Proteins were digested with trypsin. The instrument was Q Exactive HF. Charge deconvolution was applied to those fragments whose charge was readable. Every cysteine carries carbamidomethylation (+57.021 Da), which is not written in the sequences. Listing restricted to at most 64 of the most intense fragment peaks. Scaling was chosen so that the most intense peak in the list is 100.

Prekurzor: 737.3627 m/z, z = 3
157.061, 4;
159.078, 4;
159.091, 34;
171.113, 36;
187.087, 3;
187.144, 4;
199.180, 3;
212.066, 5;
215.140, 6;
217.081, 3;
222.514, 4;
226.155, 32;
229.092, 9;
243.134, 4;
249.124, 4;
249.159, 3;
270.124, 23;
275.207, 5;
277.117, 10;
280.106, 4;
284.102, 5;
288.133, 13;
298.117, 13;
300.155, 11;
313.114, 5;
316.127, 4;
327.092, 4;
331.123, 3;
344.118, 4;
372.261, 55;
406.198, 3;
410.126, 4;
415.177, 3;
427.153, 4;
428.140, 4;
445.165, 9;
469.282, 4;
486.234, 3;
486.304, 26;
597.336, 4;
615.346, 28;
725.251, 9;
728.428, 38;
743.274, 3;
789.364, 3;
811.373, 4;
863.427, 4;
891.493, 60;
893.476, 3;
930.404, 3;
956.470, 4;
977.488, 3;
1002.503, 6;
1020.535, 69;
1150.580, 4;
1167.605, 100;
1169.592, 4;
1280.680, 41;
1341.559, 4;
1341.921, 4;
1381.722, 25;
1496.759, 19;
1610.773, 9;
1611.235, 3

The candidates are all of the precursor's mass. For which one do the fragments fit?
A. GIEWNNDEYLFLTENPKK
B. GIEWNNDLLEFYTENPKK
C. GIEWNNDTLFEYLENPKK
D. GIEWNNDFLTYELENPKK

Answer: C

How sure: very high, 99%
Labelled peaks: 159.091 [Imm-W], 171.113 [b2], 187.144 [internal TL-28], 215.140 [internal TL], 217.081 [internal DT], 226.155 [internal PK], 229.092 [internal NN], 243.134 [internal IE], 249.124 [internal FE-28], 275.207 [y2], 277.117 [internal FE], 288.133 [internal EW-28], 298.117 [internal EW-18], 300.155 [b3], 313.114 [internal NDT-18], 316.127 [internal EW], 331.123 [internal NDT], 344.118 [internal NND], 372.261 [y3], 406.198 [internal EYL], 445.165 [internal NNDT], 486.234 [b4], 486.304 [y4], 597.336 [y5-18], 615.346 [y5], 728.428 [y6], 891.493 [y7], 1020.535 [y8], 1150.580 [y9-17], 1167.605 [y9], 1280.680 [y10], 1496.759 [y12]